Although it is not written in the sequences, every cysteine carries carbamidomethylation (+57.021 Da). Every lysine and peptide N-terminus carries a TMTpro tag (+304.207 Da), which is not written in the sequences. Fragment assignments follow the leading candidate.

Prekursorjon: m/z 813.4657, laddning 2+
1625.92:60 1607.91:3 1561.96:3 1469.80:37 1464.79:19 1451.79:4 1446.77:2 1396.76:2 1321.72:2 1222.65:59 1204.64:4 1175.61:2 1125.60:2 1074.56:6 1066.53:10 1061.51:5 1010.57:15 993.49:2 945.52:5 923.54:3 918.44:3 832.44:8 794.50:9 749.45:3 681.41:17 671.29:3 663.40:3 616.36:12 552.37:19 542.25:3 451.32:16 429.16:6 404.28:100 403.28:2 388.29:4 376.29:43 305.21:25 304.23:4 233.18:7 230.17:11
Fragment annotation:
| m/z | ion |
|---|---|
| 451.32 | y1+ +K |
| 552.37 | y2+ +T |
| 681.41 | y3+ +E |
| 794.50 | y4+ +I |
| 923.54 | y5+ +E |
| 1010.57 | y6+ +S |
| 1125.60 | y7+ +D |
| 1222.65 | y8+ +P |
| 404.28 | b1+ +V |
| 616.36 | b3+ +PD |
| 832.44 | b5+ +SE |
| 945.52 | b6+ +I |
| 1074.56 | b7+ +E |
| 1175.61 | b8+ +T |
| 663.40 | y3-H2O+ |
| 1204.64 | y8-H2O+ |
| 376.29 | a1+ |
| 1625.92 | precursor+ |
| 429.16 | internal PDSE |
| 542.25 | internal PDSEI |
| 671.29 | internal PDSEIE |
| 305.21 | whole tag |
Call: VPDSEIETK (confidence 99%)
Formula: C59[13C]14H122N12[15N]4O24; Intensity explained: 77%; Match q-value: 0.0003; Protein match: Complement C3 (C3, A0A9F2KVZ1); Taxon: Python bivittatus; Measured neutral mass: 1624.917 Da; Stretches of unproven order: none

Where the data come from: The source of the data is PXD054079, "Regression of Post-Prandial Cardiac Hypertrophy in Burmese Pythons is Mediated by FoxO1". The sample under study is from Python bivittatus. Experimental condition: material: heart ventricle tissue; mixed: pooled feeding timepoints (TMT multiplex). The enzyme used for digestion was trypsin. Instrument for these spectra: Q Exactive HF-X. The peak lists were processed by MaxQuant, which moves fragments of known charge to their 1+ m/z.